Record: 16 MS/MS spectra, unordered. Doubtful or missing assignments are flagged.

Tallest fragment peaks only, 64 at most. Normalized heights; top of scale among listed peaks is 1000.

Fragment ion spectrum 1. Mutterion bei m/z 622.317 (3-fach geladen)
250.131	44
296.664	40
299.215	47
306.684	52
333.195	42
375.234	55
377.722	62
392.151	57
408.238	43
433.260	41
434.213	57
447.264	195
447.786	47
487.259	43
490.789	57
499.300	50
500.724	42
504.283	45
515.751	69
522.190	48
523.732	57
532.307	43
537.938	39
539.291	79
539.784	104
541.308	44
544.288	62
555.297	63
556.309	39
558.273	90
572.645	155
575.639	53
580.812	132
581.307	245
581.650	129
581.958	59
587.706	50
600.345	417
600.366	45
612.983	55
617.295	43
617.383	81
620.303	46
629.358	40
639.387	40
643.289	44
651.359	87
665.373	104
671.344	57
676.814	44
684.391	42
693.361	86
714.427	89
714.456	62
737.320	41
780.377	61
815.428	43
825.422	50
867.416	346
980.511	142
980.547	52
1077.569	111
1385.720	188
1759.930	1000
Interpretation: GLKEAM(+57.02)TPLSEFEDKL
Reliability: 20%
Alternatives: (+57.02)-GLKEAMTPLSEFEDKL (prob. 10%)
The site of the modification is ambiguous.
Peaks accounted for under the best match: y7++ (434.213); y6 (780.377); y7 (867.416); y8 (980.511)

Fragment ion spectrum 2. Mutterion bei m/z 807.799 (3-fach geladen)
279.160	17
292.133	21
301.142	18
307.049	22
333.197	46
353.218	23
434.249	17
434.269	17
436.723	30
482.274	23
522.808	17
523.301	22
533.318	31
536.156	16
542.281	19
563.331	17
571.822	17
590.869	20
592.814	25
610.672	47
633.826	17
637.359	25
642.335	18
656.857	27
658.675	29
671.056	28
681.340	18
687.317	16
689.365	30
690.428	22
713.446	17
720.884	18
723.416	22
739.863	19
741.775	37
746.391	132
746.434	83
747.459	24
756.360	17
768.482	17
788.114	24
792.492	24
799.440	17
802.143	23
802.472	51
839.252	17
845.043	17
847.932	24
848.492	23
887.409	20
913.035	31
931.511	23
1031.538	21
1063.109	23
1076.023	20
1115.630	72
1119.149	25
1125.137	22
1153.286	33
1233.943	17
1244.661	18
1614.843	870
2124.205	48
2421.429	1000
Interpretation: AILNSVKPELLQALK(+57.02)GGLTNER
Reliability: 35%
Peaks accounted for: y6 (689.365); y7 (746.391); y20+++ (746.434); precursor-NH3+++ (802.143); precursor-NH3+++ isotope (802.472); y15++ (848.492); y8 (931.511); y10 (1115.630); y20++ (1119.149); y19 (2124.205); precursor (2421.429)

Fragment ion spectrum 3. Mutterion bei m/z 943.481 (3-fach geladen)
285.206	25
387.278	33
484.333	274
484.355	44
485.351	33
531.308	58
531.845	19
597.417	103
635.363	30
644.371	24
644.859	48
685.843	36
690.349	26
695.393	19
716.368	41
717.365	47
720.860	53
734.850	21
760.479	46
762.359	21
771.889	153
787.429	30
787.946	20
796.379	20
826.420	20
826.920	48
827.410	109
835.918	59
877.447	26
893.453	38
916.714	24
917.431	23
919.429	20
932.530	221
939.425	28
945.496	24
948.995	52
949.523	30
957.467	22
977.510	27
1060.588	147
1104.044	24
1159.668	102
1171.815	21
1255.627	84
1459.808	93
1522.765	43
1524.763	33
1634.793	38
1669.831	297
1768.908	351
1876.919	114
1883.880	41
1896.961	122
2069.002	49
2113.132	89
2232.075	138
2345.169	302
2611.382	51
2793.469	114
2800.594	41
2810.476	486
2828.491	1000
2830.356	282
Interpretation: (+57.02)-VKAGDSTPEELANATQVQGDYLPIVR
Reliability: 25%
Alternatives: VK(+57.02)AGDSTPEELANATQVQGDYLPIVR (prob. 10%)
The site of the modification is ambiguous.
Peaks accounted for under the best match: y3 (387.278); y4 (484.333); y5 (597.417); y11-H2O++ (635.363); y11++ (644.371); b7 (716.368); b14++ (720.860); y6 (760.479); y14++ (787.429); b8-NH3 (796.379); b16-H2O++ (826.420); b16-NH3++ (826.920); y8 (932.530); b18++ (948.995); b19++ (977.510); y9 (1060.588); y10 (1159.668); b12 (1255.627); y13 (1459.808); b15-NH3 (1524.763); b16 (1669.831); b17 (1768.908); b18 (1896.961); b20 (2069.002); y19 (2113.132); b21 (2232.075); b22 (2345.169); precursor (2828.491)

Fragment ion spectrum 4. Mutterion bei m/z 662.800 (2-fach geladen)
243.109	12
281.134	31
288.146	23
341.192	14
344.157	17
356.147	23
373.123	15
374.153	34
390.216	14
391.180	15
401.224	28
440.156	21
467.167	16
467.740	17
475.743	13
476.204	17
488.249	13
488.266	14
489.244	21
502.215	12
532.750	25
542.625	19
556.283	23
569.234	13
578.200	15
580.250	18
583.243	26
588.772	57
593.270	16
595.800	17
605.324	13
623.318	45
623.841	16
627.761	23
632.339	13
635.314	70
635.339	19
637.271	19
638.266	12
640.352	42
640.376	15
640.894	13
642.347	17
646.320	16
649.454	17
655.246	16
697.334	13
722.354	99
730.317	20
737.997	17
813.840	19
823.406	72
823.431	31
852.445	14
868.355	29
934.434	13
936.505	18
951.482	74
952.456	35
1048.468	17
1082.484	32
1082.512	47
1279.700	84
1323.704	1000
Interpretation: NQMQTSFSEPR
Reliability: 90%
Formula: C54H85N17O20S; Bonds covered: 7 of 10; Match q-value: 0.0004
Peaks accounted for: b2 (243.109); b3-H2O (356.147); b3 (374.153); y3 (401.224); y4 (488.249); b4 (502.215); y9-H2O++ (532.750); y5 (635.314); y6 (722.354); y7 (823.406); y8-NH3 (934.434); y9 (1082.484)

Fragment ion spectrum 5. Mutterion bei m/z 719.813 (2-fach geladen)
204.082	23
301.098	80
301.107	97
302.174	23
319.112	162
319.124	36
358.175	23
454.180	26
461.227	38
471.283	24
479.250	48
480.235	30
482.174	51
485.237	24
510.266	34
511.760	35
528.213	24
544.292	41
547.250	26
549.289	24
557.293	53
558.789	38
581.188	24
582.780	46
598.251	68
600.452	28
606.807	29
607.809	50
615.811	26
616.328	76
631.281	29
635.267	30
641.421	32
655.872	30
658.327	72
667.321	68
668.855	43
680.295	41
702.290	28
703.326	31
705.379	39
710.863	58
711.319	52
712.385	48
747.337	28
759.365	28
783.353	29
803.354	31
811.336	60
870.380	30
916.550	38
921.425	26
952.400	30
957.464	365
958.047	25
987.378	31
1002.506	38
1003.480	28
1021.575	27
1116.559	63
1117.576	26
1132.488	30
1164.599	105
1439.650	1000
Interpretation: none found

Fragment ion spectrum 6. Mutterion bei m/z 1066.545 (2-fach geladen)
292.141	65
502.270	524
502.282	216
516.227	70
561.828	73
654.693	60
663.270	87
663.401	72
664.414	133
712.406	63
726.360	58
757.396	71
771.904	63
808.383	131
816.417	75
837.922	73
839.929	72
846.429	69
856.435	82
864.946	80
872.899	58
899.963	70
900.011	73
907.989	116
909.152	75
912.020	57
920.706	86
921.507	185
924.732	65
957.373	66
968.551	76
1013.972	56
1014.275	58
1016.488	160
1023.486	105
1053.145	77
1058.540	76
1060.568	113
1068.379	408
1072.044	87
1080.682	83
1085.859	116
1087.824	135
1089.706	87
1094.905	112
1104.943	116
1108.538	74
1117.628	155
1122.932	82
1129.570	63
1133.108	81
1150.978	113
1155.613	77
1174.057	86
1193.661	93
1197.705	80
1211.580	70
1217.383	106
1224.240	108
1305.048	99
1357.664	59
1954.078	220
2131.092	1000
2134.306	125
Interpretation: FVLRFPENLPSDSGAPLLC(+57.02)
Reliability: 85%
Formula: C97H150N24O28S; Bonds covered: 6 of 18; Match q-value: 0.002
Peaks accounted for: y2 (292.141); y4 (502.270); b5 (663.401); b14-NH3++ (771.904); b18-H2O++ (968.551); y10 (1016.488); y11 (1129.570); b18 (1954.078)

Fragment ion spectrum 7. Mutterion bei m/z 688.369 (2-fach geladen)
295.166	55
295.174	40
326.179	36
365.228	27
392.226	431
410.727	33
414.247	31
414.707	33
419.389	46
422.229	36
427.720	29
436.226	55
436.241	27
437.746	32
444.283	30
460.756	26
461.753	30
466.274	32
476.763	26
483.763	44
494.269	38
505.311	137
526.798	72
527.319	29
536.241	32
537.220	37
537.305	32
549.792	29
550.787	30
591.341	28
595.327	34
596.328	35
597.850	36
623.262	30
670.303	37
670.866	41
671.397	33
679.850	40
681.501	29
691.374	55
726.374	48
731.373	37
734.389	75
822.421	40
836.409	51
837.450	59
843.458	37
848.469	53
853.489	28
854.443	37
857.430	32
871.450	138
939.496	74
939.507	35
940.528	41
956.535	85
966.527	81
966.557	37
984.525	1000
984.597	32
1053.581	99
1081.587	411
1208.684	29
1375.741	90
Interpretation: HKVETEFLPLY
Reliability: 98%
Formula: C66H98N14O18; Bonds covered: 6 of 10; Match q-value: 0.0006
Peaks accounted for: y2 (295.166); b3 (365.228); y3 (392.226); b7++ (436.226); b8-H2O++ (483.763); b4 (494.269); y4 (505.311); b5 (595.327); precursor-NH3++ (679.850); b7 (871.450); a8 (956.535); b8-H2O (966.527); b8 (984.525); a9 (1053.581); b9 (1081.587); precursor (1375.741)

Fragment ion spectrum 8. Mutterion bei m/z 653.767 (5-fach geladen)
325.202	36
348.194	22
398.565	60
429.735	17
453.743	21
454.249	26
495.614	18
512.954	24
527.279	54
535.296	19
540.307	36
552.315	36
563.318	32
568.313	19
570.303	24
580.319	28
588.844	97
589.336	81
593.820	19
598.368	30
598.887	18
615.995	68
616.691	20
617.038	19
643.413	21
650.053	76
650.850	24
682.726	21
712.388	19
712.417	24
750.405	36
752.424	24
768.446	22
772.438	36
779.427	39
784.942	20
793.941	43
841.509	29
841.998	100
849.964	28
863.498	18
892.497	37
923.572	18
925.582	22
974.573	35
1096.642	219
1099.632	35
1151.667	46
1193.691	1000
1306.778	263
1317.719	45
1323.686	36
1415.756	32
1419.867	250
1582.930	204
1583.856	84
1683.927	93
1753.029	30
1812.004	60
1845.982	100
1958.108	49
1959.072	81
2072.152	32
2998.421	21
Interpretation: FISKPN(+0.98)EVHKHPPAVYLLPPAREQLNLR
Reliability: 50%
Peaks accounted for: internal PAR (325.202); b3 (348.194); y10+++ (398.565); b9++ (527.279); y9-NH3++ (540.307); y10-NH3++ (588.844); b16+++ (615.995); b11-H2O++ (650.850); y6 (772.438); y14++ (841.509); y9 (1096.642); y10 (1193.691); y11 (1306.778); b12 (1415.756); y12 (1419.867); y13 (1582.930); b14 (1583.856); y15 (1753.029); b16 (1845.982); b17 (1959.072); b18 (2072.152)

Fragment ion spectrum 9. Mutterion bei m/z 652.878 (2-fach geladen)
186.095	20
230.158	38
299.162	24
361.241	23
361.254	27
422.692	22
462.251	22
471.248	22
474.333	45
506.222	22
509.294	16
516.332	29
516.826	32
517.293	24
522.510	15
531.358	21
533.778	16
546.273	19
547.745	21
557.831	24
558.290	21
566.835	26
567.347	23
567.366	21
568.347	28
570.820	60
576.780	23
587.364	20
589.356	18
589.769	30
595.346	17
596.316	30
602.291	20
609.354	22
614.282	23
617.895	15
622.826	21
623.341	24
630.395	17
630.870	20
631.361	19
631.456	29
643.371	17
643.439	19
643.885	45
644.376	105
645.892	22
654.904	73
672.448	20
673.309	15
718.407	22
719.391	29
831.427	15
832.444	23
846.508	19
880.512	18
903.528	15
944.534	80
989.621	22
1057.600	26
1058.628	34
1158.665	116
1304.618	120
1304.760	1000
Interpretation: ATTKK(+57.02)EDIITK
Reliability: 20%
Alternatives: ATTK(+57.02)KEDIITK (prob. 15%)
The site of the modification is ambiguous.
Peaks accounted for under the best match: y3 (361.241); y4 (474.333); y9-H2O++ (557.831); y9++ (566.835); b10-H2O++ (570.820); b5 (587.364); y5 (589.356); precursor-H2O++ (643.885); precursor-NH3++ (644.376); y6 (718.407); b7 (831.427); y7 (903.528); b9 (1057.600); b10 (1158.665); precursor (1304.760)

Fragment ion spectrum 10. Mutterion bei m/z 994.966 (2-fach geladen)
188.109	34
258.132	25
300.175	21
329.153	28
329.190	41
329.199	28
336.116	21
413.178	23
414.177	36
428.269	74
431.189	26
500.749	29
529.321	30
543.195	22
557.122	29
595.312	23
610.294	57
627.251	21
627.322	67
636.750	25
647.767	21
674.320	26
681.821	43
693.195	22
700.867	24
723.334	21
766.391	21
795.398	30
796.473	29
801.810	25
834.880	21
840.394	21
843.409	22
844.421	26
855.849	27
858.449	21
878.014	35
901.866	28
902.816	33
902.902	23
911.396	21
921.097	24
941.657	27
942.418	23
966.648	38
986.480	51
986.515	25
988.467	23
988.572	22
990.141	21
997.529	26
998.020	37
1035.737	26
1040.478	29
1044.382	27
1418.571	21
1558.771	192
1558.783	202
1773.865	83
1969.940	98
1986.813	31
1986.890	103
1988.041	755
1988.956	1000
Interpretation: TNSGAPVWNNNSSMTVGPR
Reliability: 85%
Formula: C82H129N27O29S; Bonds covered: 6 of 18; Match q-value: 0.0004
Peaks accounted for: a2 (188.109); y3 (329.199); b5-H2O (413.178); y4 (428.269); b5 (431.189); y5 (529.321); b7-NH3 (610.294); b7 (627.322); y12++ (681.821); b8-H2O (795.398); precursor-NH3++ (986.480); y14 (1558.771); y17 (1773.865); precursor (1988.956)

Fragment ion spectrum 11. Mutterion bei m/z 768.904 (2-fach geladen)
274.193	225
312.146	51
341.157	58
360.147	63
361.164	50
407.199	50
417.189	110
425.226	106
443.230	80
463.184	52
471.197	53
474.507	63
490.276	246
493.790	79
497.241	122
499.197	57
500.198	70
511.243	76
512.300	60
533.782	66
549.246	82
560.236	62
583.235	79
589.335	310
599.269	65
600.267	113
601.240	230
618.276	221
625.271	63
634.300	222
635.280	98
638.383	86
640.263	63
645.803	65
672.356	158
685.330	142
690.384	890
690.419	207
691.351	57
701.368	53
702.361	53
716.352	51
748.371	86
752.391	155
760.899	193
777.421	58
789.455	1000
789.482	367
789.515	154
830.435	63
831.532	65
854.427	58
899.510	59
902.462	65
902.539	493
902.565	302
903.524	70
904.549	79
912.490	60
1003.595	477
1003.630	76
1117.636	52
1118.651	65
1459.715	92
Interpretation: ASFNNTIVTVTDVR
Reliability: 90%
Formula: C66H109N19O23; Bonds covered: 7 of 13; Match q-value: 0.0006
Peaks accounted for: y2 (274.193); internal NNTI (443.230); y9-NH3++ (493.790); y5 (589.335); b6 (635.280); y6 (690.384); b7 (748.371); y7 (789.455); y8 (902.539); y9 (1003.595); y10 (1117.636)

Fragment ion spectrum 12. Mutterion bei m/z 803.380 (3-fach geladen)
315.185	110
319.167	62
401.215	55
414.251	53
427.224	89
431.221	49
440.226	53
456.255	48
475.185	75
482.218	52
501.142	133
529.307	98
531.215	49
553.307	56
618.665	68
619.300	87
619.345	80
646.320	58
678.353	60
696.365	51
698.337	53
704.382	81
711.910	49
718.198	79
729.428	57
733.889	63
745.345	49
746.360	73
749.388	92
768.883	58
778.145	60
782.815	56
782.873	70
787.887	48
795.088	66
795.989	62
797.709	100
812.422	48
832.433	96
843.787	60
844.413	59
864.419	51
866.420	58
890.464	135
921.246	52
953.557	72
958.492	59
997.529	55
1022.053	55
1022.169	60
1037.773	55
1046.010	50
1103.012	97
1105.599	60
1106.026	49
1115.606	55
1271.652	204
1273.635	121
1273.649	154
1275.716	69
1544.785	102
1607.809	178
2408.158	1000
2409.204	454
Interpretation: C(+57.02)ADGN(-17.03)ILHTGDWKIDEAPLDGK
Reliability: 35%
Peaks accounted for: y3 (319.167); b5 (501.142); y5 (529.307); b14++ (782.873); precursor-NH3+++ (797.709); y15-H2O++ (832.433); y8 (844.413); b20++ (1103.012); y11 (1271.652); y14 (1544.785); precursor (2408.158)

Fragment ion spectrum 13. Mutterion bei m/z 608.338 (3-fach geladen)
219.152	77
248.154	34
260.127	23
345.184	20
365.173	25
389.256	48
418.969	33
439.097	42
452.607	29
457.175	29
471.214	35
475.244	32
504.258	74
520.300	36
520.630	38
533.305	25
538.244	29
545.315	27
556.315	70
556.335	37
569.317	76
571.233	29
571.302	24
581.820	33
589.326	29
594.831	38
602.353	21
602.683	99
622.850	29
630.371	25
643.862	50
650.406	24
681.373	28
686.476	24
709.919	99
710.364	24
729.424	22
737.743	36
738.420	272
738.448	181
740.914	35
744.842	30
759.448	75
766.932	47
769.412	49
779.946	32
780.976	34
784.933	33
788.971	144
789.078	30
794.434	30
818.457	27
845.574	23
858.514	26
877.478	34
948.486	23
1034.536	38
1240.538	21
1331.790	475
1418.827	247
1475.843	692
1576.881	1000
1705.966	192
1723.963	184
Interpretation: unidentified

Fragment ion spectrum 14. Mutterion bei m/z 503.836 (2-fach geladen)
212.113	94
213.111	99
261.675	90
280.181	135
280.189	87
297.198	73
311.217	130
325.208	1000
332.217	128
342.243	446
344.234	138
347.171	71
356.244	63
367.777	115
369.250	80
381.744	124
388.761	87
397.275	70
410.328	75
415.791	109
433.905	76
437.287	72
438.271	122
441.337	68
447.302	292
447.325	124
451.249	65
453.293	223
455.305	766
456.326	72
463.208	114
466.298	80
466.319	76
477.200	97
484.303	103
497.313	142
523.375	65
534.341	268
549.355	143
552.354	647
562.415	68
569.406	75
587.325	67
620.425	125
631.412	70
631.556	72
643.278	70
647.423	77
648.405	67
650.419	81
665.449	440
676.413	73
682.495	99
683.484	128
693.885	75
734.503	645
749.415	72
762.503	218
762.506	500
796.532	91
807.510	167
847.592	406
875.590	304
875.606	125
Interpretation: LGRKLPPPK isolated at M+1
Reliability: 40%
Peaks accounted for: y4 (438.271); b4 (455.305); b6-H2O (647.423); b6 (665.449); a7 (734.503); b7 (762.503)

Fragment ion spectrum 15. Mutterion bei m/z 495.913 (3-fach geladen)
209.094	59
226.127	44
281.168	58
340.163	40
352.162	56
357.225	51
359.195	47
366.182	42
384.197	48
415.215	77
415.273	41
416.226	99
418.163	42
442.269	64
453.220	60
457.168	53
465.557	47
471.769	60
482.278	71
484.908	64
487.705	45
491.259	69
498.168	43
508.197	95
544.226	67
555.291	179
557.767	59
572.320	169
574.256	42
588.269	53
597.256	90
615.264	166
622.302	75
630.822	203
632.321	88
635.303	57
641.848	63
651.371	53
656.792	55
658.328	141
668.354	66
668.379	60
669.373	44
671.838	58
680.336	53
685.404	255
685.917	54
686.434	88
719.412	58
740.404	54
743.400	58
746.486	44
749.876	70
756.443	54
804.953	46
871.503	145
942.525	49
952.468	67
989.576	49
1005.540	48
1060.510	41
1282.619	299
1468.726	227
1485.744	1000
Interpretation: KN(-17.03)GTC(+57.02)AWLRPDGK
Reliability: 70%
Peaks accounted for: b2-NH3 (209.094); b4-H2O (366.182); b4 (384.197); y4 (416.226); internal C(+57.02)AW (418.163); y12+++ (453.220); y8++ (471.769); internal LRPD (482.278); b5 (544.226); y5-NH3 (555.291); y5 (572.320); b6-H2O (597.256); b6 (615.264); y11-NH3++ (622.302); y11++ (630.822); y6-NH3 (668.379); y6 (685.404); y7 (871.503); y8 (942.525); b11 (1282.619); precursor (1485.744)

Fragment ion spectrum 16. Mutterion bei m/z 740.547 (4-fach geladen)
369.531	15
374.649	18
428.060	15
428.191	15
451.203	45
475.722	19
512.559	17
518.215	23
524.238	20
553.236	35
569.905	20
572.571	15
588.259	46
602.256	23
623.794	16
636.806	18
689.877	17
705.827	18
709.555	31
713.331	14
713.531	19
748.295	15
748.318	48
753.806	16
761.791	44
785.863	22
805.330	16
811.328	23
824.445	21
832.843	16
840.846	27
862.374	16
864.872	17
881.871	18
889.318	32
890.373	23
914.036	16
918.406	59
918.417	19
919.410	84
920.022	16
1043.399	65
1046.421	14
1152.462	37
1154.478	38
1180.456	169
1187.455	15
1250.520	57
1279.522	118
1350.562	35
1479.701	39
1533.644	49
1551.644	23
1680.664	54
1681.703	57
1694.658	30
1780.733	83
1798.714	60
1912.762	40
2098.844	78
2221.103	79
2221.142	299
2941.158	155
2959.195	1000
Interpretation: C(+57.02)WN(-17.03)C(+57.02)REPGHVASNC(+57.02)SNEGIC(+57.02)HSC(+57.02)GK
Reliability: 70%
Peaks accounted for: y6++ (374.649); y4 (451.203); y5 (588.259); y6 (748.295); y13++ (761.791); y14++ (805.330); y15++ (840.846); y16-NH3++ (881.871); b6 (889.318); y16++ (890.373); y8 (918.406); b8 (1043.399); a9 (1152.462); b9 (1180.456); b10 (1279.522); b11 (1350.562); b13-H2O (1533.644); b13 (1551.644); y15 (1680.664); b14-NH3 (1694.658); b15 (1798.714); b16 (1912.762); b18 (2098.844); precursor (2959.195)

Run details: The specimen is from Arabidopsis thaliana. Recorded for this sample: material: seedlings; time: 10 days; extract: anti-GFP immunoprecipitation. Proteins were cut into peptides with trypsin. Spectra were recorded on timsTOF Pro using CID fragmentation.